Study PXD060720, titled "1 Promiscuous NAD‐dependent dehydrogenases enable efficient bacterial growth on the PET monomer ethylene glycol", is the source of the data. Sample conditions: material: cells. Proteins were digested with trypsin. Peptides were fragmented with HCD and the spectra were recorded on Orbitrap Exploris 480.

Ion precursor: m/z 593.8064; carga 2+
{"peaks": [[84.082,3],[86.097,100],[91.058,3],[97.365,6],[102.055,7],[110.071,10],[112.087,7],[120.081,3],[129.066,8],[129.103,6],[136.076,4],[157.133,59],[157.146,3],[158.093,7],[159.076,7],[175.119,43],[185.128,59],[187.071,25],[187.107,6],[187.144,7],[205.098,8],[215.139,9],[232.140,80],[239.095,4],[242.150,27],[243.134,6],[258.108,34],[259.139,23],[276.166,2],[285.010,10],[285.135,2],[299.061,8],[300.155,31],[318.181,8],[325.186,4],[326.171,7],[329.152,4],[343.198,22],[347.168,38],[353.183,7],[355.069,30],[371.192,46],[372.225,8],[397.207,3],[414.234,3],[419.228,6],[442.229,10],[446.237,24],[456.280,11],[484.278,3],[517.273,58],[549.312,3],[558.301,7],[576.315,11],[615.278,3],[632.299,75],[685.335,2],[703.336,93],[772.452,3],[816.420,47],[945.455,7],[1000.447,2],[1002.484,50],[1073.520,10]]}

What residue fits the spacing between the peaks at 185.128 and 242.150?
That is a gap of 57.022, so it matches glycine (G) (residue mass 57.021).

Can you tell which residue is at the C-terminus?
Arginine, R.

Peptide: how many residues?
Residue count: 12.

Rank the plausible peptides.
LAGELADAVN[+0.9840]GR, confident, 99%

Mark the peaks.
y1+ = 175.119 | y2+ = 232.140 | y3+ = 347.168 | y4+ = 446.237 | y5+ = 517.273 | y6+ = 632.299 | y7+ = 703.336 | y8+ = 816.420 | y9+ = 945.455 | y10+ = 1002.484 | y11+ = 1073.520 | b2+ = 185.128 | b3+ = 242.150 | b4+ = 371.192 | b5+ = 484.278 | y1-NH3+ = 158.093 | y6-NH3+ = 615.278 | b4-H2O+ = 353.183 | a2+ = 157.133 | a4+ = 343.198 | a5+ = 456.280 | int(AG) = 129.066 | int(GE-CO) = 159.076 | int(GE) = 187.071 | int(EL-CO) = 215.139 | int(EL) = 243.134 | int(AGE) = 258.108 | int(GEL) = 300.155 | imm L/I = 86.097 | imm E = 102.055 | imm R-NH3 = 112.087

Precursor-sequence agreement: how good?
The calculated m/z is 593.8068, so the error is -0.6 ppm.

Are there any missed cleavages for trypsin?
Zero.

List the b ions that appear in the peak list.
b2, b3, b4 and b5.

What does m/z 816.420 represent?
m/z 816.420 = y8+; the last 8 residues (LADAVNGR), charge 1+.